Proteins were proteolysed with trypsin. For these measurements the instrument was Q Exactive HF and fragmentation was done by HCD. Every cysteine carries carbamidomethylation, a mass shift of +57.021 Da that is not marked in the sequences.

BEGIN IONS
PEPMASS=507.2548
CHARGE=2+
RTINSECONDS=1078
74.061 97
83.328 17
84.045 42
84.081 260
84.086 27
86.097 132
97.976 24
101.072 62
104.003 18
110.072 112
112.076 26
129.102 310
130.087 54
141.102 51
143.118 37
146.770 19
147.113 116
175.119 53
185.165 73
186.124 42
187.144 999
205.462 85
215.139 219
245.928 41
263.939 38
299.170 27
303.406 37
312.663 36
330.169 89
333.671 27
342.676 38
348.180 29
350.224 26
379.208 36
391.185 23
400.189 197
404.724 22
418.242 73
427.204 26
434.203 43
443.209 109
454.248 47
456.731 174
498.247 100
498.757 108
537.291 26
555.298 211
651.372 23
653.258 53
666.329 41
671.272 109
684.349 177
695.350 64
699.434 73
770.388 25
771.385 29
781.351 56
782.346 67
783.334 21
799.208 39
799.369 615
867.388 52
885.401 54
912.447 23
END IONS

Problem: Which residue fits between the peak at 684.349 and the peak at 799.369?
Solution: Measured gap 115.020 versus residue mass 115.027: a match to aspartate (D).

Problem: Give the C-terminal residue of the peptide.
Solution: Lysine [K].

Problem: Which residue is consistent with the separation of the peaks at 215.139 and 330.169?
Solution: Delta = 115.030; match: aspartate (D) (residue mass 115.027).

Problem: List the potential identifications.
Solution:
1. TLDEHRDK	0.99

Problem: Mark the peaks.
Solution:
m/z 74.061: a1+
m/z 84.045: immonium E-H2O
m/z 84.081: immonium K-NH3
m/z 86.097: immonium L/I
m/z 110.072: immonium H
m/z 129.102: y1-H2O+
m/z 130.087: y1-NH3+
m/z 147.113: y1+
m/z 187.144: a2+
m/z 215.139: b2+
m/z 330.169: b3+
m/z 333.671: y5-H2O++
m/z 342.676: y5++
m/z 391.185: y6-H2O++
m/z 400.189: y6++
m/z 418.242: y3+
m/z 434.203: b7++
m/z 456.731: y7++
m/z 498.247: precursor-H2O++
m/z 537.291: y4-H2O+
m/z 555.298: y4+
m/z 666.329: y5-H2O+
m/z 684.349: y5+
m/z 782.346: y6-NH3+
m/z 799.369: y6+
m/z 867.388: b7+
m/z 912.447: y7+